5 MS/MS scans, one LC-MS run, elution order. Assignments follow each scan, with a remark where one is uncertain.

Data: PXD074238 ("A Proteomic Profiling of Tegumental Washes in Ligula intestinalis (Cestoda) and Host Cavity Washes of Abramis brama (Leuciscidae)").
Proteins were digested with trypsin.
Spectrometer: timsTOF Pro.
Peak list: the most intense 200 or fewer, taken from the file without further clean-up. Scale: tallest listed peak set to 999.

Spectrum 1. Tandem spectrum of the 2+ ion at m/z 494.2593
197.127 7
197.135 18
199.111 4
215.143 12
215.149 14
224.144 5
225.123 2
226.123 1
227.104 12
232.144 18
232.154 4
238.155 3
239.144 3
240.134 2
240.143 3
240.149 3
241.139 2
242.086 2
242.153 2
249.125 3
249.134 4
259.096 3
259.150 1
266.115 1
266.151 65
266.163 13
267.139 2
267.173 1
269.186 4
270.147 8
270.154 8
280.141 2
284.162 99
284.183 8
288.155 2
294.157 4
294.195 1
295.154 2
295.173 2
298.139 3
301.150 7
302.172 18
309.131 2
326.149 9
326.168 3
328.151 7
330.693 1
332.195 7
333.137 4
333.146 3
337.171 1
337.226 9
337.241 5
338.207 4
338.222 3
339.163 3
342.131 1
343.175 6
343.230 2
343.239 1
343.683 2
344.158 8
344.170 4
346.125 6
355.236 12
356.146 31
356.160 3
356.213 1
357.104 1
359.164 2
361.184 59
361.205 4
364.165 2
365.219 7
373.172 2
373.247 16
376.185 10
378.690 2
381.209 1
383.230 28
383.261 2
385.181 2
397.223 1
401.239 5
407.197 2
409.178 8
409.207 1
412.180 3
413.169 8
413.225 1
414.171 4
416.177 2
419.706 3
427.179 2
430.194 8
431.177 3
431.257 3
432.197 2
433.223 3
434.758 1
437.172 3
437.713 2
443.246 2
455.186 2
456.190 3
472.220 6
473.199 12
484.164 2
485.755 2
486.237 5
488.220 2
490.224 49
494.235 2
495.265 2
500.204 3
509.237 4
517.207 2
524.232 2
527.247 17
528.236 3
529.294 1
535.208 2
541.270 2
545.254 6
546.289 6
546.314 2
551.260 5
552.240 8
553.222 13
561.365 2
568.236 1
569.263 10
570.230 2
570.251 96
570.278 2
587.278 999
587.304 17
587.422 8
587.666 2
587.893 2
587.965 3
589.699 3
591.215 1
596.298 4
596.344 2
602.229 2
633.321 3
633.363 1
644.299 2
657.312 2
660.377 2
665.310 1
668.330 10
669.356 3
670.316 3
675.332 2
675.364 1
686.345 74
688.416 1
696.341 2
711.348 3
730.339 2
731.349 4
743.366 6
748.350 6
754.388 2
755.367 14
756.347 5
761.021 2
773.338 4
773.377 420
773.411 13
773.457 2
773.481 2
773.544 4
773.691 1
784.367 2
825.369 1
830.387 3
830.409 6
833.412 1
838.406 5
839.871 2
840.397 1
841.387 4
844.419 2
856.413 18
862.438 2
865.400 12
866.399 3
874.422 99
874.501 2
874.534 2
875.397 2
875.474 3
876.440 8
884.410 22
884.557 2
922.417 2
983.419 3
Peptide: unknown

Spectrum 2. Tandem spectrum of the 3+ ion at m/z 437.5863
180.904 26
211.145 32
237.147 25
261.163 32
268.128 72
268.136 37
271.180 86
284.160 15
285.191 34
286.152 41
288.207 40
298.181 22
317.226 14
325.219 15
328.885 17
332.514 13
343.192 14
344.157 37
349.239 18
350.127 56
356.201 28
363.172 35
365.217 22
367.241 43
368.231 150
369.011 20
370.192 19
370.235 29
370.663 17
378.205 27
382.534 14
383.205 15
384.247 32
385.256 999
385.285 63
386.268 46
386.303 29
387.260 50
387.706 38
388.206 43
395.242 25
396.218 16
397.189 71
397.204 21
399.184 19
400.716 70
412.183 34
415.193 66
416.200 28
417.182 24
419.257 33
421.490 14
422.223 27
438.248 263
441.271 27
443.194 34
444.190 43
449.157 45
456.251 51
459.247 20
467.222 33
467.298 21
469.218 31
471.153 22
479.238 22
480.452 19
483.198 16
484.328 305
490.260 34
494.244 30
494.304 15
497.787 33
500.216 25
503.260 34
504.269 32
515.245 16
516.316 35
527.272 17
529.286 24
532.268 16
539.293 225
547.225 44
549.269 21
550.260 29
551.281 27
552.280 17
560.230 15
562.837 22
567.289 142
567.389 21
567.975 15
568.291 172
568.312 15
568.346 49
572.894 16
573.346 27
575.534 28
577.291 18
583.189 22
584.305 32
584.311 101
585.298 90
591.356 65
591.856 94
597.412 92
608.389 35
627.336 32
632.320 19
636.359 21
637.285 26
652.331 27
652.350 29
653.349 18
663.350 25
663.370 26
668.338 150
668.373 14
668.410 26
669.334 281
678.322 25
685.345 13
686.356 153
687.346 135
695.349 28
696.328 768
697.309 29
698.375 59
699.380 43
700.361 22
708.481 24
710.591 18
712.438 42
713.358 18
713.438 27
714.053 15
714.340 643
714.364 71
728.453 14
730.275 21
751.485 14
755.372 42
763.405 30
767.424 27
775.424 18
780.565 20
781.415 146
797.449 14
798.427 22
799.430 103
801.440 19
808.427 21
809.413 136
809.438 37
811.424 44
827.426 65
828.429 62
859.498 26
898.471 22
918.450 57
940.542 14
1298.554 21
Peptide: (fo)-EGIKEEIVPLR
Estimated confidence: good
Chemical formula: C58H99N15O19
Error: +9.8 ppm
Stretches of unproven order: E1-K4, L10-R11
Explained peaks:
internal PL: 211.15
y2-NH3+: 271.18
y2+: 288.21
y3-NH3+: 368.23
y3+: 385.26
y7-H2O++: 419.26
b4+: 456.25
y4-NH3+: 467.30
y4+: 484.33
b5-H2O+: 567.29
y10-H2O++: 568.35
b5+: 585.30
y5+: 597.41
b6-H2O+: 696.33
b6-NH3+: 697.31
b6+: 714.34
a7+: 799.43
b7-H2O+: 809.41
b7+: 827.43
b7+ isotope: 828.43

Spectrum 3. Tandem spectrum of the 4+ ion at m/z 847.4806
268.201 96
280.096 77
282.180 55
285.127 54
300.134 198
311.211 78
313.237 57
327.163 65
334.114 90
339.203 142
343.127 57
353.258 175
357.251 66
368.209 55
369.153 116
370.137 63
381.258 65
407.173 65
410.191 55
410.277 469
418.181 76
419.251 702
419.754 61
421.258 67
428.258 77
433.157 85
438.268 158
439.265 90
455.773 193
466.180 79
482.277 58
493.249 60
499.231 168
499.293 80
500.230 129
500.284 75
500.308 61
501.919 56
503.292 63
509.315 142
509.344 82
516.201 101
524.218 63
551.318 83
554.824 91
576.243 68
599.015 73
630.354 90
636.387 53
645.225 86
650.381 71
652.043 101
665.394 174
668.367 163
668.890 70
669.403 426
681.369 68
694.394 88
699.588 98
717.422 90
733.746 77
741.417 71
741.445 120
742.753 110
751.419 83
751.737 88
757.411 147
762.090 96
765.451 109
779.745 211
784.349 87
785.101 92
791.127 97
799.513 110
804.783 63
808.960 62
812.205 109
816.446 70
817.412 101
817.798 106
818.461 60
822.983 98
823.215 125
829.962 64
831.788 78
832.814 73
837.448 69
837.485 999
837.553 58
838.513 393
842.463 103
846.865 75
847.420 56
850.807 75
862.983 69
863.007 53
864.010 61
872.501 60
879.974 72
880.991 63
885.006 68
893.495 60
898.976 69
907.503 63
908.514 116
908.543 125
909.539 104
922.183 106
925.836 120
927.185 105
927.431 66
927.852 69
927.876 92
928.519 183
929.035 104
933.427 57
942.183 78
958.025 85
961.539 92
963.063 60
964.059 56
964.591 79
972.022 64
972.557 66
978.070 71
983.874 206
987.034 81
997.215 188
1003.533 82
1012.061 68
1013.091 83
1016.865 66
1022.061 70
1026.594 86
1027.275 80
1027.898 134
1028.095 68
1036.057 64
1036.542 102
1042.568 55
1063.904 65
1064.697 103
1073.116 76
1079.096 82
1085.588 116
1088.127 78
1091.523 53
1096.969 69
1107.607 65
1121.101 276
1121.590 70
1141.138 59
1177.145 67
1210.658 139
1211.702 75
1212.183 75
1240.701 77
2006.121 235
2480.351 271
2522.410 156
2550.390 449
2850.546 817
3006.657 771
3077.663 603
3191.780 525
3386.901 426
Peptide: VPLAGAAGGPGIGRAAGRGIPAGVPMPQAPAGLAGPVR with an M+2 precursor
Estimated confidence: good
Chemical formula: C149H250N48O40S
Stretches of unproven order: V1-G5, A7-G9, P10-I12, G13-R18, G19-G23, P25-M26, P27-Q28, P30-A31, G32-L33, G35-R38
Explained peaks:
internal PLA: 282.18
internal PLAG: 339.20
a5+: 410.28
y9++: 419.25
y9++ isotope: 419.75
y4+: 428.26
b5+: 438.27
y5-NH3+: 482.28
y5+: 499.29
b6+: 509.32
y7+: 669.40
y14++: 681.37
b9+: 694.39
b26+++: 751.42
b18++: 765.45
y9+: 837.49
parent-H2O++++: 842.46
y10+: 908.54
y10+ isotope: 909.54
y20++: 928.52
b12+: 961.54
b23++: 963.06
b24-H2O+: 2006.12

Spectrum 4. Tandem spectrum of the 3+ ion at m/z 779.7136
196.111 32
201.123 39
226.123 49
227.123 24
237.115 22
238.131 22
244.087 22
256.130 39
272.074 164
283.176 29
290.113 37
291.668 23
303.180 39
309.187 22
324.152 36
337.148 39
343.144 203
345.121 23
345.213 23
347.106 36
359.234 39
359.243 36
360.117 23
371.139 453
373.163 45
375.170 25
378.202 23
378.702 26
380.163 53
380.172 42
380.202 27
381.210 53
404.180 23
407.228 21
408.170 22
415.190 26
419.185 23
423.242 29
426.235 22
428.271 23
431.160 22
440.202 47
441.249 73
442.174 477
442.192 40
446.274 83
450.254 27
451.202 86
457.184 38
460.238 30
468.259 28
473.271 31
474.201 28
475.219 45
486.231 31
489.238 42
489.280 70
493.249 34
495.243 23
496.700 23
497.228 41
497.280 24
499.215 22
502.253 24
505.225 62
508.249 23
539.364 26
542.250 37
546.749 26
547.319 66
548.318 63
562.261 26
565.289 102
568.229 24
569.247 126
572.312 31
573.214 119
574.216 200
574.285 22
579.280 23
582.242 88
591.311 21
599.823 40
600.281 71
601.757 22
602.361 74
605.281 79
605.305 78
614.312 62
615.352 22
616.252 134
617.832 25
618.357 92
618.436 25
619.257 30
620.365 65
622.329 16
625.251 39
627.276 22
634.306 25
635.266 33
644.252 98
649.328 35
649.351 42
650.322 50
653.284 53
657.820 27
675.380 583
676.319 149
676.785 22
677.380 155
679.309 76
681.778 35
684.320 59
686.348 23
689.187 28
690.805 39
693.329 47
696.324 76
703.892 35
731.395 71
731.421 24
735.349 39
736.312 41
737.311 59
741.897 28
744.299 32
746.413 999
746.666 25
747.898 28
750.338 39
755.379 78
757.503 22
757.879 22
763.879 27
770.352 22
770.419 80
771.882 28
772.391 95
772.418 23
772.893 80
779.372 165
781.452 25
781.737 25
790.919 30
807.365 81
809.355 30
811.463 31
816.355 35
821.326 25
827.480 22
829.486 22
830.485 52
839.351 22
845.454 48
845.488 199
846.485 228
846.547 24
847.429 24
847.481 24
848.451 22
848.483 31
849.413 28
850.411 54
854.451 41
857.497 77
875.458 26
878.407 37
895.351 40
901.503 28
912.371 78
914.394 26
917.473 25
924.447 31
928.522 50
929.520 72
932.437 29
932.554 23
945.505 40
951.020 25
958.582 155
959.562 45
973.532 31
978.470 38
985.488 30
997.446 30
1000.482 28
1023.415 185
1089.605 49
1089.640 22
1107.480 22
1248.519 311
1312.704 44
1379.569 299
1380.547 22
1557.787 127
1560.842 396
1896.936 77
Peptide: no reliable match

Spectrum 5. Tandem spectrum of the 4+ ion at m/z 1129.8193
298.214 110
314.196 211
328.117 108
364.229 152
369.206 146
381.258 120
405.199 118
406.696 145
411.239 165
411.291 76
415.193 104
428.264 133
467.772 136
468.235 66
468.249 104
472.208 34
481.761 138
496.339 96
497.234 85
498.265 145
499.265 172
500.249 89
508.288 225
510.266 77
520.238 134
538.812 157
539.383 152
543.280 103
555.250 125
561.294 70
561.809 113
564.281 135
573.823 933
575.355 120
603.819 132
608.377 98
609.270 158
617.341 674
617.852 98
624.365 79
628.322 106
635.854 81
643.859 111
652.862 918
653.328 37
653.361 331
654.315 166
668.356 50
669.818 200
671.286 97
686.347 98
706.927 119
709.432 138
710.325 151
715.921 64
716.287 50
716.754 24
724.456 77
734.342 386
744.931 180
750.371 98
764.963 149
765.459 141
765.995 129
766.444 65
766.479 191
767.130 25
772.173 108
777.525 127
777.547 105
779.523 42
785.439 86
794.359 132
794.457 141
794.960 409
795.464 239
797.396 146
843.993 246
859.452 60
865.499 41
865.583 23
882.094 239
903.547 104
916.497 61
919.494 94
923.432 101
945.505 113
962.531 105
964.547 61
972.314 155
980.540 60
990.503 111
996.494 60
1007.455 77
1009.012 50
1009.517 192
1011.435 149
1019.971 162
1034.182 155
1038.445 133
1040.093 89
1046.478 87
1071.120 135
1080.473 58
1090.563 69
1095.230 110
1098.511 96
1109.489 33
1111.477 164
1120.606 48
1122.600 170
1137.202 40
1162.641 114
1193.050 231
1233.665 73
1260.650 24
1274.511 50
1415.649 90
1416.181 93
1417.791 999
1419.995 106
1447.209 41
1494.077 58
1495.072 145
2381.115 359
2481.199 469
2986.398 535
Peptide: unknown